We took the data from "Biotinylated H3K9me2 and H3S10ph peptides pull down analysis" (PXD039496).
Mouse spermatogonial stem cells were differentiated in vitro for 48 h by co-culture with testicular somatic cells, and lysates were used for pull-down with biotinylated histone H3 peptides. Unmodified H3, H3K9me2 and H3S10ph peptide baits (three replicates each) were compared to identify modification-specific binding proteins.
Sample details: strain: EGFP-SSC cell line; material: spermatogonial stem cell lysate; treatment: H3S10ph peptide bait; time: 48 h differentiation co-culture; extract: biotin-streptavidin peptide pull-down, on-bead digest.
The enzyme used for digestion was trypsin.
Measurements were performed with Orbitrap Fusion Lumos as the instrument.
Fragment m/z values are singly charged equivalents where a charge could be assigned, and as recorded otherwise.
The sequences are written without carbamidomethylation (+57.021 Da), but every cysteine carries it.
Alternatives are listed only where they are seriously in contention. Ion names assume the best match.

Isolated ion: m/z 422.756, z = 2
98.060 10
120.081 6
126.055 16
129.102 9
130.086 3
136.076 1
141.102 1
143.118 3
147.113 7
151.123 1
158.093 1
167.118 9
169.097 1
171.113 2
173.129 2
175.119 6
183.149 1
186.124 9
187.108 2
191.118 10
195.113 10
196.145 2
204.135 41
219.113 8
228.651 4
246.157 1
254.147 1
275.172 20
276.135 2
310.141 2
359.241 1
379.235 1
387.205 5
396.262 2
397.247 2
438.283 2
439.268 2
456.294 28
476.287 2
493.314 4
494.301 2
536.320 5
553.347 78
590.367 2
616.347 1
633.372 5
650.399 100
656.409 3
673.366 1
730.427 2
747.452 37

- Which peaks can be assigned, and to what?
  175.12	y1 +R
246.16	y2 +A
359.24	y3 +I
456.29	y4 +P
228.65	y4 2+
553.35	y5 +P
650.40	y6 +P
747.45	y7 +P
195.11	b2 +PP
158.09	y1-NH3
438.28	y4-H2O
439.27	y4-NH3
536.32	y5-NH3
633.37	y6-NH3
730.43	y7-NH3
167.12	a2
379.24	int PPIA
476.29	int PPPIA

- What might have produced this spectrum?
  PPPPPIAR
Assignment confidence: confident, 99%
Not ruled out: none close

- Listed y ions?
  y1, y2, y3, y4, y5, y6 and y7.

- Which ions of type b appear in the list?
  b2.